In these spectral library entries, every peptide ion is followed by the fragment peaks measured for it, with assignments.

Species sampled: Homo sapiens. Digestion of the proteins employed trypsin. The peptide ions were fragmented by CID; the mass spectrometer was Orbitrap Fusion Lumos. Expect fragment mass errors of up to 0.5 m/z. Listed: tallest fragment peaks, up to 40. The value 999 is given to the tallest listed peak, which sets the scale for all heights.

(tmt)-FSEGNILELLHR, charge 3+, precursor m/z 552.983
  (175.03, 68) y1
  (243.08, 70)
  (312.11, 263) y2
  (325.31, 117)
  (390.84, 311) y6^2
  (425.17, 522) y3
  (426.20, 71) y3 iso1
  (430.64, 153) b6-H2O^2 or b6-NH3^2
  (439.26, 402) b6^2
  (447.29, 118) y7^2
  (473.28, 57)
  (487.15, 97) b7-H2O^2 or b7-NH3^2
  (495.77, 203) b7^2
  (532.83, 57) y9^2
  (538.25, 497) y4
  (539.24, 107) y4 iso1
  (541.39, 73)
  (547.06, 408) precursor-H2O^3
  (560.31, 140) b8^2
  (593.19, 128) b3
  (606.67, 71)
  (616.90, 126) b9^2
  (649.22, 70) y5-H2O
  (650.22, 90) b4
  (663.59, 123)
  (667.25, 999) y5
  (668.27, 290) y5 iso1
  (699.01, 254)
  (741.96, 345) b11^2
  (750.43, 62)
  (751.15, 59)
  (763.33, 68) y6-NH3
  (764.25, 944) b5
  (765.26, 266) b5 iso1
  (780.32, 694) y6
  (781.32, 248) y6 iso1
  (877.33, 696) b6
  (878.28, 224) b6 iso1
  (990.31, 71) b7
  (1119.42, 97) b8
How sure: confident, 99%